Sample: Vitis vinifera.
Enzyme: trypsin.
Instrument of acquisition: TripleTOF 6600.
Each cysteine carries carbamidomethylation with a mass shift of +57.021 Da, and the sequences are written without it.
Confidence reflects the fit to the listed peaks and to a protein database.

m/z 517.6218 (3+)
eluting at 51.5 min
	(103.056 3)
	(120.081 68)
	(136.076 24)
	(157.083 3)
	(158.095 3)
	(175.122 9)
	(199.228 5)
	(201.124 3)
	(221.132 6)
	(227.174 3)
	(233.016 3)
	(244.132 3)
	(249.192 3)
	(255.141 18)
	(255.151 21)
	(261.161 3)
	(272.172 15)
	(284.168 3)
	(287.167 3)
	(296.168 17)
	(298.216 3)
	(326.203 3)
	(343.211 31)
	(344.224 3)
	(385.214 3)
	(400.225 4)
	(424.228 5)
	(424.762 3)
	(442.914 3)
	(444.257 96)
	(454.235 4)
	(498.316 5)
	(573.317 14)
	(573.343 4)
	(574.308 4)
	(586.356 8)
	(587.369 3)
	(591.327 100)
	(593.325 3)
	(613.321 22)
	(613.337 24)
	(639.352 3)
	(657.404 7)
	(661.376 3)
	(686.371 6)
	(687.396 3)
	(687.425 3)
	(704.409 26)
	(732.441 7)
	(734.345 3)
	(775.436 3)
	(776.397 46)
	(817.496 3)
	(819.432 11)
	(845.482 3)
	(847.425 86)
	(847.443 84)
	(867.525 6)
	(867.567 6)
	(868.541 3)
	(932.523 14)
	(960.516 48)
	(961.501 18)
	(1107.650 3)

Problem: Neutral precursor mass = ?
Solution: Taking the proton mass 1.00728 off the m/z and then multiplying by 3 gives 1549.844 Da.

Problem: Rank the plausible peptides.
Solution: DIRLDYALFTAPR (0.90)

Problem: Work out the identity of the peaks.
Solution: {"y1": 175.122, "y2": 272.172, "y3": 343.211, "y4": 444.257, "y5": 591.327, "y5++": 296.168, "y6": 704.409, "y7": 775.436, "b3": 385.214, "b4": 498.316, "b5": 613.337, "b6": 776.397, "b7": 847.425, "b7++": 424.228, "b8": 960.516, "y1-NH3": 158.095, "y2-NH3": 255.141, "y5-H2O": 573.317, "y5-NH3": 574.308, "y5-H2O++": 287.167, "y6-NH3": 687.396, "a2": 201.124, "a7": 819.432, "a8": 932.523, "internal-LF": 261.161, "imm(F)": 120.081, "imm(Y)": 136.076}

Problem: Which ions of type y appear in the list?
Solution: y1, y2, y3, y4, y5, y6 and y7.

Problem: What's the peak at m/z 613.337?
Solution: The ion at m/z 613.337 is b5, corresponding to the first 5 residues (DIRLD), charge 1+.

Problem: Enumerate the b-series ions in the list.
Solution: b3, b4, b5, b6, b7 and b8.